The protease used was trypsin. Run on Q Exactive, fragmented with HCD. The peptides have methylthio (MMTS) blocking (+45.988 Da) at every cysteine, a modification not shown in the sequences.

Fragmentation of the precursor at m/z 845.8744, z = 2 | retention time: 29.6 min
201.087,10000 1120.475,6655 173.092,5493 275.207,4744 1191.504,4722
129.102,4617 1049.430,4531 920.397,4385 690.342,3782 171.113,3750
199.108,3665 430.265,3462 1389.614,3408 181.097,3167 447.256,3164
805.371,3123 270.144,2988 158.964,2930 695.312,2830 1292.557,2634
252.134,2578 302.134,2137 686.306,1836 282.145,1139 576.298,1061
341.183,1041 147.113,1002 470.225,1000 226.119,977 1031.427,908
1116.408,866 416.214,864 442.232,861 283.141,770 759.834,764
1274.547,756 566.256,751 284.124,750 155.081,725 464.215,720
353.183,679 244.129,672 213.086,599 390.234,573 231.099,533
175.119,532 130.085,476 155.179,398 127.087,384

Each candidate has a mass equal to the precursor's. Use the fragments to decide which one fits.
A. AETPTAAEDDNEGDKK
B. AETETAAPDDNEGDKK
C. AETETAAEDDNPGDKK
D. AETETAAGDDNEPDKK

The peptide is AETPTAAEDDNEGDKK (A). Matched fragment ions of the b and y series: 16 for A, 12 for B, 8 for C and 7 for D.

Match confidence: high
Explained peaks:
y1: 147.113
y2: 275.207
y3: 390.234
y4: 447.256
y5: 576.298
y6: 690.342
y7: 805.371
y8: 920.397
y9: 1049.430
y10: 1120.475
y11: 1191.504
y12: 1292.557
y13: 1389.614
y13 2+: 695.312
b2: 201.087
b3: 302.134
y1-H2O: 129.102
y1-NH3: 130.085
y9-H2O: 1031.427
y12-H2O: 1274.547
y13-H2O 2+: 686.306
b3-H2O: 284.124
a2: 173.092
TP-CO internal: 171.113
TP-H2O internal: 181.097
TP internal: 199.108
ET-H2O internal: 213.086
ET internal: 231.099
DK internal: 244.129
PTA-H2O internal: 252.134
PTA internal: 270.144
PTAA internal: 341.183
PTAAE internal: 470.225